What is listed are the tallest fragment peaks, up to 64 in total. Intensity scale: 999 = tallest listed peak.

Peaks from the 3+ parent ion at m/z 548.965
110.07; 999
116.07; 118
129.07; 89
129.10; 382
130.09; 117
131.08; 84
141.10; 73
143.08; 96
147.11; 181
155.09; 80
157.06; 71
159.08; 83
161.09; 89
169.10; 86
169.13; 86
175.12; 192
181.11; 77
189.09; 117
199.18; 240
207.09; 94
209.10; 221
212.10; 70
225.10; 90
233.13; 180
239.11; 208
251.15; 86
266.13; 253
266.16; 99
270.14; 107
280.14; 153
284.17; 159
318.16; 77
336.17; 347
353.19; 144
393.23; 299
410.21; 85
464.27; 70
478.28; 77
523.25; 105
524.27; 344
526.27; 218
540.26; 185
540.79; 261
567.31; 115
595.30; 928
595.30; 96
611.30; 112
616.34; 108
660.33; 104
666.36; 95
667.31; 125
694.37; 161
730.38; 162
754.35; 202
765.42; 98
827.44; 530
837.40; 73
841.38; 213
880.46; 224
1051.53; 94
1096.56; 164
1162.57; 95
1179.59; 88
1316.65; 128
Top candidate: STVLHQVPASVHQNK
Assignment confidence: probable, 90%
Other candidates: none close
Chemical formula: C71H117N23O22
Monoisotopic mass: 1643.8744 Da
Intensity explained: 25%
Organism: Spodoptera frugiperda
Observed mass: 1643.873 Da
Order not fixed by the main ion series: S1-T2, V3-Q6, P8-V11, H12-Q13
Annotation:
110.07  immonium H
129.10  y1-H2O
130.09  y1-NH3
131.08  y2^2
147.11  y1
161.09  a2
189.09  b2
270.14  b3-H2O
478.28  internal VLHQ
526.27  y4
666.36  b6
765.42  b7
880.46  y8

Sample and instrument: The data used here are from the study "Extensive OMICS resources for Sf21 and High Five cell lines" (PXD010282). The study covers Spodoptera frugiperda and Trichoplusia ni. Experimental condition: strain: Sf21; material: cells; extract: tryptic peptides, high pH reversed-phase prefractionated; method: MaxQuant Andromeda peak list, HCD FTMS. Proteolysis: trypsin. Fragment peaks have been charge-reduced to 1+ wherever their charge could be determined.